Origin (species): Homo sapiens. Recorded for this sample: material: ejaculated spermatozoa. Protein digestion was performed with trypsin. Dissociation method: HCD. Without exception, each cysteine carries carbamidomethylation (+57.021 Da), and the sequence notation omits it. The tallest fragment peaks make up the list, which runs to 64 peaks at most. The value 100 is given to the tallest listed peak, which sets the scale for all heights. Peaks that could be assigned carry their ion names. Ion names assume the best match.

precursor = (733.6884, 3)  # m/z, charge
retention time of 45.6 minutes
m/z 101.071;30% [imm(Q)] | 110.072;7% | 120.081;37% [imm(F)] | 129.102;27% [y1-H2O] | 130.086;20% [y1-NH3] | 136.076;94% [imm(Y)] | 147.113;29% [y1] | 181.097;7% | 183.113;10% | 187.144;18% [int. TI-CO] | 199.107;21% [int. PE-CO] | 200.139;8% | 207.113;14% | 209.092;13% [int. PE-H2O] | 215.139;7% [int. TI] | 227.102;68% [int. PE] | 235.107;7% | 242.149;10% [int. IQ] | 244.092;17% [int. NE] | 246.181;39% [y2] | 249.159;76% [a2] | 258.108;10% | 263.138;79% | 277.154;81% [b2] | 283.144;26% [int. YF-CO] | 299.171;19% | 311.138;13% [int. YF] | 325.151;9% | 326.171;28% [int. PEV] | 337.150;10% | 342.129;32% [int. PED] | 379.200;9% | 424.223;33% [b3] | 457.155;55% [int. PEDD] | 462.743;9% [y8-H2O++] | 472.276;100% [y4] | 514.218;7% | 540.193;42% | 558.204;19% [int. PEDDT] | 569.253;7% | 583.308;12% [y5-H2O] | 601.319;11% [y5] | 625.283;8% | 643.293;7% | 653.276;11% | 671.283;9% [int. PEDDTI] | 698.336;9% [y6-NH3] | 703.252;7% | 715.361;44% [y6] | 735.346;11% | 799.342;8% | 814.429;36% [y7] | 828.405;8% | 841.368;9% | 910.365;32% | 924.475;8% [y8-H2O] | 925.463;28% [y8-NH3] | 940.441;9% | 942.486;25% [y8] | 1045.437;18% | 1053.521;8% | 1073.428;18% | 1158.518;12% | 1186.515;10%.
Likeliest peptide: IYFYPEDDTIQVNEPEVK
Confidence: confident, 99%
Formula: C101H147N21O34; Calculated monoisotopic mass: 2198.0419 Da; Matched intensity: 72%; Cleavages seen: 9 of 17; Protein's organism: Homo sapiens; Order not shown by the fragments: I1-Y2, Y4-I10, P15-E16